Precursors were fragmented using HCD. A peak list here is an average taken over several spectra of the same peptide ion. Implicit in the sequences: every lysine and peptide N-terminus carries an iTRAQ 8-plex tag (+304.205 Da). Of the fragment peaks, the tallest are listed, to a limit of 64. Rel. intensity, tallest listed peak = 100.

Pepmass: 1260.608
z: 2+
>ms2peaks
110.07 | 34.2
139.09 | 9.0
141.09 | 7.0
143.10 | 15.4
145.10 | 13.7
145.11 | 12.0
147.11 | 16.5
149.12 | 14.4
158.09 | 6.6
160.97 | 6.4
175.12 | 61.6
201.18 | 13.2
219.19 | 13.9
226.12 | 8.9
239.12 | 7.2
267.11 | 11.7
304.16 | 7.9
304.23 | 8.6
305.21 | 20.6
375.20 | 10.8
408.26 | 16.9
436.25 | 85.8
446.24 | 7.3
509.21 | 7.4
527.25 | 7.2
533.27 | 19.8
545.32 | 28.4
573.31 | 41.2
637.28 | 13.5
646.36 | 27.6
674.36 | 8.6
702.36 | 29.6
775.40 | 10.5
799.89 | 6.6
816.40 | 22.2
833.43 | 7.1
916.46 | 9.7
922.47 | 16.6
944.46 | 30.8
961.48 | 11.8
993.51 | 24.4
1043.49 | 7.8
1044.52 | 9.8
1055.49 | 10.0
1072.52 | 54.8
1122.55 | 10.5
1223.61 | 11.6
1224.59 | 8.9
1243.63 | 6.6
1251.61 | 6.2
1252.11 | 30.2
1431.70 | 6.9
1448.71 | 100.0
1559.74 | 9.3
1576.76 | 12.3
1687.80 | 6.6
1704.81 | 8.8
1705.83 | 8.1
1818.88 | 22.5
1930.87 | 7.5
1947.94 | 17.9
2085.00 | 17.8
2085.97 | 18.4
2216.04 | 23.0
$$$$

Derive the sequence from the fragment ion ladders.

The precursor ion (m/z 1260.608, charge 2+) has a neutral mass of 2519.201 Da.

y ladder (C-terminus first), start = water + proton (19.018):
y1 175.12: +156.10 = R
y2 304.16: +129.04 = E
y3 375.20: +71.04 = A
y4 446.24: +71.04 = A
y5 533.27: +87.03 = S
y6 646.36: +113.09 = L/I
y7 775.40: +129.04 = E
y8 922.47: +147.07 = F
y9 993.51: +71.04 = A
y10 1122.55: +129.04 = E
y11 1223.61: +101.06 = T
y13 1448.71: +225.10 = possibly P + Q
y14 1576.76: +128.05 = Q
y15 1704.81: +128.05 = Q
Subtract the last y ion from the whole peptide (MH+): 815.40 = an open gap

The b series goes from the N-terminus, and its starting value is a proton (1.007):
b1 436.25: +435.24 = M with the terminal +304.21
b2 573.31: +137.06 = H
b3 702.36: +129.05 = E
b4 816.40: +114.04 = N
b5 944.46: +128.06 = Q
b6 1072.52: +128.06 = Q

Putting the steps together: MHENQQ{225.10}TEAFELSAAER. This is not a full sequence. I and L are not distinguished.

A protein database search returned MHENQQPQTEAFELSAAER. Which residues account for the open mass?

The gap of 225.10 is PQ, calculated 225.111.
Total: 2519.202 Da calculated, 2519.201 Da from the precursor.

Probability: 99%
Assigned peaks: 175.12 = y1 +R, 304.16 = y2 +E, 375.20 = y3 +A, 446.24 = y4 +A, 533.27 = y5 +S, 646.36 = y6 +L, 775.40 = y7 +E, 922.47 = y8 +F, 993.51 = y9 +A, 1122.55 = y10 +E, 1223.61 = y11 +T, 1448.71 = y13 +PQ, 1576.76 = y14 +Q, 1704.81 = y15 +Q, 1818.88 = y16 +N, 1947.94 = y17 +E, 2085.00 = y18 +H, 436.25 = b1 +M, 573.31 = b2 +H, 702.36 = b3 +E, 816.40 = b4 +N, 944.46 = b5 +Q, 1072.52 = b6 +Q, 799.89 = b11^2+, 158.09 = y1-17, 1431.70 = y13-17, 1559.74 = y14-17, 1687.80 = y15-17, 1930.87 = y17-17, 1055.49 = b6-17, 408.26 = a1, 545.32 = a2, 674.36 = a3, 916.46 = a5, 1044.52 = a6, 1251.61 = parent-18^2+, 1252.11 = parent-17^2+, 226.12 = int(QP), 239.12 = int(HE-28), 267.11 = int(HE), 509.21 = int(HENQ), 527.25 = int(PQTEA), 110.07 = imm(H), 305.21 = cleaved tag, 1224.59 = y11 iso1, 1705.83 = y15 iso1, 2085.97 = y18 iso1